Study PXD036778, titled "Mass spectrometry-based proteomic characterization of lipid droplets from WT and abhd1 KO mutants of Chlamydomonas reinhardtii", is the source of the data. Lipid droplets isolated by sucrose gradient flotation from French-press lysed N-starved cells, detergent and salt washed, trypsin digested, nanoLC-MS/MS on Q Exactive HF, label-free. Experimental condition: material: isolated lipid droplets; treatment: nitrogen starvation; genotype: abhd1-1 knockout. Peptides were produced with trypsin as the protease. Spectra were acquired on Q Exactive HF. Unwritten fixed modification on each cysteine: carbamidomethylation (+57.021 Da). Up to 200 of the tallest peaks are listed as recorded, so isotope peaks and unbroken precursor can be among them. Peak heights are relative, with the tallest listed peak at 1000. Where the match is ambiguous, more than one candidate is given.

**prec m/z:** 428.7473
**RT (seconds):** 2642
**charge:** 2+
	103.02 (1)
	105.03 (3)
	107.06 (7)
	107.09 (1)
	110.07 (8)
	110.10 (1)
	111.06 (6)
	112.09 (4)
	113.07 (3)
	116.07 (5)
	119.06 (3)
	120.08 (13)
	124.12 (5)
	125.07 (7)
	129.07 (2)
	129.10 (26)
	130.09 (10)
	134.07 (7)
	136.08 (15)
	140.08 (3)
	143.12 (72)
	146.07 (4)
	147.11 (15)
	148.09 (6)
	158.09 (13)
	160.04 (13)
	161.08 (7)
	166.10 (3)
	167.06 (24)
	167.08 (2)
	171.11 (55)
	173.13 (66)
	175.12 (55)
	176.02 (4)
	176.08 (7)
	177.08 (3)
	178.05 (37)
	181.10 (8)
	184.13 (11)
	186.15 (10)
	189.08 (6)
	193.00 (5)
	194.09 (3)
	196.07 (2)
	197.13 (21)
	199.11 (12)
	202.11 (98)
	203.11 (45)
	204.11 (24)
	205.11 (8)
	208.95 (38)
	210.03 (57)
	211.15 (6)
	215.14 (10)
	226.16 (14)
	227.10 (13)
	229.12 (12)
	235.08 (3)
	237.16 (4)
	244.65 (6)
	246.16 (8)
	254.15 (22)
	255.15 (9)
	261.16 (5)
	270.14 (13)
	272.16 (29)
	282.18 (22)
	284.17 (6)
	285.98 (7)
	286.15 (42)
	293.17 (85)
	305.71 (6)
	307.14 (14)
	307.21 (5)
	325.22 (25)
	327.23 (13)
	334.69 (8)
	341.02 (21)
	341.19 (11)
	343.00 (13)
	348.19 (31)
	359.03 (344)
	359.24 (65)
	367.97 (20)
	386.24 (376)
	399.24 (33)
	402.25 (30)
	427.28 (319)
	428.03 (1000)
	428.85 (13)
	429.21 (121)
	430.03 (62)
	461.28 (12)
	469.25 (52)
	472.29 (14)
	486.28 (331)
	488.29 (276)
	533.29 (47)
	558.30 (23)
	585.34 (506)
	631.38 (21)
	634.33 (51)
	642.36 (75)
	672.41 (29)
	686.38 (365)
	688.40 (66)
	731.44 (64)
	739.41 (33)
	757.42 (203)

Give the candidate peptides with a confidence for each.
GLTPELAR
Probability correct: 99%

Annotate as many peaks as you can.
175.12 is y1; 246.16 is y2; 359.24 is y3; 488.29 is y4; 585.34 is y5; 293.17 is y5 2+; 686.38 is y6; 171.11 is b2; 272.16 is b3; 158.09 is y1-NH3; 284.17 is y5-H2O 2+; 334.69 is y6-H2O 2+; 254.15 is b3-H2O; 143.12 is a2; 112.09 is immonium R-NH3